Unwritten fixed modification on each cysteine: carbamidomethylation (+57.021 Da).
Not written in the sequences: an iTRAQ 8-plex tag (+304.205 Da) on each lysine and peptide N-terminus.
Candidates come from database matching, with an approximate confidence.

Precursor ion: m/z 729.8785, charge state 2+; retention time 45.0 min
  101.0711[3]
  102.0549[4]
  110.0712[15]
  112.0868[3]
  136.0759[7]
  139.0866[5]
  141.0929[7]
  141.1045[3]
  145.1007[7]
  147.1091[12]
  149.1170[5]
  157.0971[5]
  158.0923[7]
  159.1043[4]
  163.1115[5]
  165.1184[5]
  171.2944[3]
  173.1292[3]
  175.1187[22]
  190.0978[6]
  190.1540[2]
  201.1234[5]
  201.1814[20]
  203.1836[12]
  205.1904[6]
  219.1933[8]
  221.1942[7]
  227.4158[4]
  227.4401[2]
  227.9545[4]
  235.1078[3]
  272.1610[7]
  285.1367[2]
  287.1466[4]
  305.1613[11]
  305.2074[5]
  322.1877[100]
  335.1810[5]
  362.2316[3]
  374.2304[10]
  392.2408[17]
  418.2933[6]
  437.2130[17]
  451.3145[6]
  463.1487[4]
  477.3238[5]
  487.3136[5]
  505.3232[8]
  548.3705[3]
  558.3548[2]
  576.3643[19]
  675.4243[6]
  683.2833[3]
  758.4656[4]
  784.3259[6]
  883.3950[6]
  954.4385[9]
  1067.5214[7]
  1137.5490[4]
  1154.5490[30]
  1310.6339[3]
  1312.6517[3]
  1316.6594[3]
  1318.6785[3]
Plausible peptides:
1. SLAVTMDDFR, probability 99%
Elemental formula: C56[13C]7H103N16[15N]O20S | Theoretical neutral mass: 1457.7491 Da | Share of listed intensity explained: 52% | Observed mass: 1457.742 Da | Stretches of unproven order: M6-D7
Labelled peaks:
ion	m/z
y1	175.1187
y2	322.1877
y3	437.2130
y5	683.2833
y6	784.3259
y7	883.3950
y8	954.4385
y9	1067.5214
b1	392.2408
b2	505.3232
b3	576.3643
b4	675.4243
y1-17	158.0923
y2-17	305.1613
b2-18	487.3136
b3-18	558.3548
b5-18	758.4656
a3	548.3705
VT-28 internal	173.1292
VT internal	201.1234
AVT internal	272.1610
TMDD internal	463.1487
imm. R-17	112.0868

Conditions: Organism(s): Capra hircus. The sample: strain: Anhui white goat; material: ovary; itraq mix: prepubertal and pubertal ovaries. For digestion, trypsin was used. The instrument in this experiment was Q Exactive HF.